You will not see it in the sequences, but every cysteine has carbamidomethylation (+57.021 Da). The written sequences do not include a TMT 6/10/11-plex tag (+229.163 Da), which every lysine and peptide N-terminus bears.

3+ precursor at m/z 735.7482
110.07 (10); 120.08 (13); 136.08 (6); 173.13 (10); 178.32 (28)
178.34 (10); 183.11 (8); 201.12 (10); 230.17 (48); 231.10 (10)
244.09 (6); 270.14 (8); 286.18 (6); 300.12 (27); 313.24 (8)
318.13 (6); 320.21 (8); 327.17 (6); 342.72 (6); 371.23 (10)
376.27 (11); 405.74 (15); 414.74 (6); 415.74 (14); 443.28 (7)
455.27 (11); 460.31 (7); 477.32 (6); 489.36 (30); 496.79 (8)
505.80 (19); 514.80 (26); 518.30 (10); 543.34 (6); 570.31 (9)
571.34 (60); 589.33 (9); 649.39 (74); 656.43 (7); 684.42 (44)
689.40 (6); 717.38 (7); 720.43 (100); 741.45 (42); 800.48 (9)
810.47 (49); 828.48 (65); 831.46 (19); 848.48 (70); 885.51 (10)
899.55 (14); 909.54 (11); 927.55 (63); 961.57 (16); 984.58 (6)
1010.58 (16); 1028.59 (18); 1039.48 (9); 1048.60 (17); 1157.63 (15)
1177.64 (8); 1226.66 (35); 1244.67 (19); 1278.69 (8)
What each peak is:
ion	m/z
y(2)	489.36
y(3)	649.39
y(4)	720.43
y(5)	848.48
y(6)	961.57
y(7)	1048.60
y(8)	1177.64
y(8)++	589.33
y(9)	1278.69
b(2)	443.28
b(3)	571.34
b(4)	684.42
b(5)	741.45
b(6)	828.48
b(7)	927.55
b(8)	1028.59
b(9)	1157.63
b(10)	1244.67
y(5)-NH3	831.46
b(6)-H2O	810.47
b(7)-H2O	909.54
b(8)-H2O	1010.58
b(10)-H2O	1226.66
a(3)	543.34
a(4)	656.43
a(6)	800.48
a(7)	899.55
int(VT-CO)	173.13
int(VT-H2O)	183.11
int(VT)	201.12
int(TE)	231.10
int(TES-H2O)	300.12
int(TES)	318.13
int(CK)	518.30
intact tag	230.17
Possible peptides: {"VNQIGSVTESLQACKL": "65%", "VNQIGSVTESIQACKL": "35%"}
The sequence fits with Ile and with Leu.

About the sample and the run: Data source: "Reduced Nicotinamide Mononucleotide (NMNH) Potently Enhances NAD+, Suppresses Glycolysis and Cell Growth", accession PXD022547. Taxon: Homo sapiens. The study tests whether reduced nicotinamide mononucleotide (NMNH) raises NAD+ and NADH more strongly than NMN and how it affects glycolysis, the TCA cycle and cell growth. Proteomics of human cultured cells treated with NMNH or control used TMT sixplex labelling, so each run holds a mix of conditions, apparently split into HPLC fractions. Sample conditions: material: cultured cells. Cleaved with trypsin. Mass spectrometer: Orbitrap Fusion Lumos. Fragmentation method: HCD.